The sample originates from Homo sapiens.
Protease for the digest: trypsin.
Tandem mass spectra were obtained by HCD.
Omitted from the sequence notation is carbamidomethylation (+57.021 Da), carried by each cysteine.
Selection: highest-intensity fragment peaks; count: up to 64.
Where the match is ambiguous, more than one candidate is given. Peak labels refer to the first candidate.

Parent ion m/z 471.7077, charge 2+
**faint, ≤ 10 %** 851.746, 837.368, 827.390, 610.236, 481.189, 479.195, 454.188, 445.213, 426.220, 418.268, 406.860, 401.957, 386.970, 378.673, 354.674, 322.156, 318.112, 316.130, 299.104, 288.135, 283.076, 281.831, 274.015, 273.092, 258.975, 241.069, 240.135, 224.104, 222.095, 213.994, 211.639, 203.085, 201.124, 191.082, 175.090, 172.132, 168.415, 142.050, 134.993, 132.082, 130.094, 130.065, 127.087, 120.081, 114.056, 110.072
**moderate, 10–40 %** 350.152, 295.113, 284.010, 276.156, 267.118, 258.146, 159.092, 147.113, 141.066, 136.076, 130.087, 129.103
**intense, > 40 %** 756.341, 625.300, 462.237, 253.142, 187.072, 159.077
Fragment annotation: 147.113 y1 +K; 276.156 y2 +E; 462.237 y3 +W; 625.300 y4 +Y; 756.341 y5 +M; 378.673 y5++; 187.072 b2 +DA; 318.112 b3 +M; 129.103 y1-H2O; 130.087 y1-NH3; 258.146 y2-H2O; 445.213 y3-NH3; 159.077 a2; 175.090 int AM-CO; 203.085 int AM; 267.118 int MY-CO; 288.135 int WE-CO; 295.113 int MY; 316.130 int WE; 322.156 int YW-CO; 350.152 int YW; 479.195 int YWE; 481.189 int MYW; 610.236 int MYWE; 136.076 immonium Y; 159.092 immonium W
Likeliest peptide: DAMYWEK, probability 99%
Precursor mass error: +5.9 ppm
Bonds covered: 5 of 6
Taxon: Homo sapiens
Residues the ladder does not order: D1-A2